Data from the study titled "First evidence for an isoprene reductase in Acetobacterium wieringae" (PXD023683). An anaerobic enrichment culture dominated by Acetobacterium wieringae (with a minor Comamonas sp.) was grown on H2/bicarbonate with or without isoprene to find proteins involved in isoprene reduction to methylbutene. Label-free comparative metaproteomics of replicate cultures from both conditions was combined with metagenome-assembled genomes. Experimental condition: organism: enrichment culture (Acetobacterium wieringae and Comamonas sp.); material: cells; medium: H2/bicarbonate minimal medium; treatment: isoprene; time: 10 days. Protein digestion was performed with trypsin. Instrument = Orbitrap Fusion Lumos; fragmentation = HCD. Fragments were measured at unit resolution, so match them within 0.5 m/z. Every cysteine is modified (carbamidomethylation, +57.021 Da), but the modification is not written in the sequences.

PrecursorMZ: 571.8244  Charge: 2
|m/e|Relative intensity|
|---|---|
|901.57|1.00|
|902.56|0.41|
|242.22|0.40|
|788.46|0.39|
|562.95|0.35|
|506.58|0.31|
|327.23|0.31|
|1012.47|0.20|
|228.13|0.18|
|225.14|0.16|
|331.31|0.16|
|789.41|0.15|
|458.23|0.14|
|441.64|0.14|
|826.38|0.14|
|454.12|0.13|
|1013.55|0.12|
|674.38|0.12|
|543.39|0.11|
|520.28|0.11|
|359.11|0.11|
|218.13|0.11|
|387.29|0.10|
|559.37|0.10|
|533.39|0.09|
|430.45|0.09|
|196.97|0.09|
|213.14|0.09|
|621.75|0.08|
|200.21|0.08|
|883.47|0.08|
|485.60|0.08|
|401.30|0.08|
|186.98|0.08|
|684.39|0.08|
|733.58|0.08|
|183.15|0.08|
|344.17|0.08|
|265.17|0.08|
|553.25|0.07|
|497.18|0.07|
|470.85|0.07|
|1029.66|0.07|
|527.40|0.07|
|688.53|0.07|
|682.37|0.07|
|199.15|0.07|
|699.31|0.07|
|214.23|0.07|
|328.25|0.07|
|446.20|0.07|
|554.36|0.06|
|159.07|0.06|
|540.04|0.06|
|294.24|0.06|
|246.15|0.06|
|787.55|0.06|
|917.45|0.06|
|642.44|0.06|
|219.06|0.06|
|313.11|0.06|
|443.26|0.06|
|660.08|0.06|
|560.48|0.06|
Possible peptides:
- IQLNDEVIAK, 99%
Modifications: none
Chemical formula: C50H87N13O17
Monoisotopic mass: 1141.6343 Da
Mass error: -0.0 ppm
Backbone bonds with an ion: 8 of 9
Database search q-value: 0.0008
Measured neutral mass: 1141.634 Da
Peaks accounted for: y(2)-H2O 200.21, y(2) 218.13, b(2)-NH3 225.14, b(2) 242.22, a(3) 327.23, y(3) 331.31, y(4) 430.45, y(5) 559.37, precursor-H2O++ 562.95, y(6) 674.38, y(7) 788.46, y(7) iso1 789.41, y(8)-H2O 883.47, y(8) 901.57, y(8) iso1 902.56, y(9) 1029.66